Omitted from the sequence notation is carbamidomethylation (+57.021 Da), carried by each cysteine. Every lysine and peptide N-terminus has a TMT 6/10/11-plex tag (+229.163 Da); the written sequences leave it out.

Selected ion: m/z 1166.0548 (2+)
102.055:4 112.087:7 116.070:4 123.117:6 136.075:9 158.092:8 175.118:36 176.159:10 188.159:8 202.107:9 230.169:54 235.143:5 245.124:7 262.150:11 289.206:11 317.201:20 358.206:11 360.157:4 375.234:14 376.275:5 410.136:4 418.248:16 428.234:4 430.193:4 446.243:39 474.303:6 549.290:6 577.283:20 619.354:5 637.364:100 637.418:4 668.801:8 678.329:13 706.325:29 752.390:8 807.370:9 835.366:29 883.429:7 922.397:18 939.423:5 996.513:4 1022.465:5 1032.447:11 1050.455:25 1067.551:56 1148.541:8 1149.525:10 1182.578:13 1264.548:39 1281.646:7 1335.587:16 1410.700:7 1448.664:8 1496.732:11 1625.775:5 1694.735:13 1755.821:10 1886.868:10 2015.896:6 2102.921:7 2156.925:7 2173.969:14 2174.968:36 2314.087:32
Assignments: 102.055 (immonium E) | 112.087 (immonium R-NH3) | 136.075 (immonium Y) | 158.092 (y(1)-NH3) | 175.118 (y(1)) | 230.169 (tag ion) | 245.124 (y(2)-NH3) | 262.150 (y(2)) | 289.206 (a(1)) | 317.201 (b(1)) | 358.206 (y(3)-NH3) | 360.157 (int(LMD)) | 375.234 (y(3)) | 410.136 (int(MDY)) | 418.248 (a(2)) | 428.234 (b(2)-H2O) | 430.193 (int(SQVD)) | 446.243 (b(2)) | 474.303 (y(4)) | 549.290 (a(3)) | 577.283 (b(3)) | 619.354 (y(5)-H2O) | 637.364 (y(5)) | 678.329 (a(4)) | 706.325 (b(4)) | 752.390 (y(6)) | 807.370 (a(5)) | 835.366 (b(5)) | 883.429 (y(7)) | 922.397 (b(6)) | 996.513 (y(8)) | 1022.465 (a(7)) | 1032.447 (b(7)-H2O) | 1050.455 (b(7)) | 1067.551 (y(9)) | 1149.525 (b(8)) | 1182.578 (y(10)) | 1264.548 (b(9)) | 1281.646 (y(11)) | 1335.587 (b(10)) | 1448.664 (b(11)) | 1496.732 (y(13)) | 1625.775 (y(14)) | 1694.735 (b(13))
Best match: SEMEESQVDALMDYVLSR (confident)
PTMs: only the fixed ones
Elemental formula: C95[13C]4H160N23[15N]O36S2
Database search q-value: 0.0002
Order not fixed by the main ion series: none

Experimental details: The sample was obtained from Nematostella vectensis. Experimental condition: material: decellularized mesoglea (extracellular matrix). Digestion was done with trypsin. The peptides were measured on Q Exactive.